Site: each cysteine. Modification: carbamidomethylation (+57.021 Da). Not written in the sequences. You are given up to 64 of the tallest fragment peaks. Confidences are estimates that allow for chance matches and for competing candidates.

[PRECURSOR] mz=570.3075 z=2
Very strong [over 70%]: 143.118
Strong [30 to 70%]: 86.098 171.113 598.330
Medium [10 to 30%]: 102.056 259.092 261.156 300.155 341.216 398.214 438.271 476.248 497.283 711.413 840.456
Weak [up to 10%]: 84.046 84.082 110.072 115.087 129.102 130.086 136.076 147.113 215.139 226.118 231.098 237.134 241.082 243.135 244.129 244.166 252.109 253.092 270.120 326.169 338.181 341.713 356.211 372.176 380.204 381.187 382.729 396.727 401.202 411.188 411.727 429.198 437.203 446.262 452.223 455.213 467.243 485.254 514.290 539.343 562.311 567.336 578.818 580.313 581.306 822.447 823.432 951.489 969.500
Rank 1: GLEEITVHNK
Reliability: 99%
Mods: none
Elemental formula: C49H82N14O17
Calculated monoisotopic mass: 1138.5982 Da
Precursor mass error: +1.9 ppm
Protein: Kinesin-like protein KIF11 (KIF11, P52732)
Position in protein: 198-207
Protein's organism: Homo sapiens
Observed mass: 1138.600 Da
Order taken from the database: G1-L2
Peak identities:
84.046 → E-H2O immonium
84.082 → K-NH3 immonium
86.098 → L/I immonium
102.056 → E immonium
110.072 → H immonium
129.102 → y1-H2O+
130.086 → y1-NH3+
143.118 → a2+
147.113 → y1+
171.113 → b2+
215.139 → int. IT
231.098 → int. EE-CO
237.134 → int. VH
241.082 → int. EE-H2O
243.135 → int. LE
244.129 → y2-NH3+
252.109 → int. HN
259.092 → int. EE
261.156 → y2+
300.155 → b3+
338.181 → int. TVH
356.211 → y6++
372.176 → int. LEE
380.204 → y3-H2O+
381.187 → y3-NH3+
398.214 → y3+
401.202 → a4+
411.188 → b4-H2O+
411.727 → y7-H2O++
429.198 → b4+
452.223 → int. TVHN
476.248 → y8-H2O++
485.254 → y8++
497.283 → y4+
581.306 → y5-NH3+
598.330 → y5+
711.413 → y6+
822.447 → y7-H2O+
823.432 → y7-NH3+
840.456 → y7+
951.489 → y8-H2O+
969.500 → y8+

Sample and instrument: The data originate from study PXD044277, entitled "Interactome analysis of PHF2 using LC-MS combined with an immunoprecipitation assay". Organism(s): Homo sapiens. The sample was digested using trypsin. Note that the data were acquired on Q Exactive with HCD fragmentation.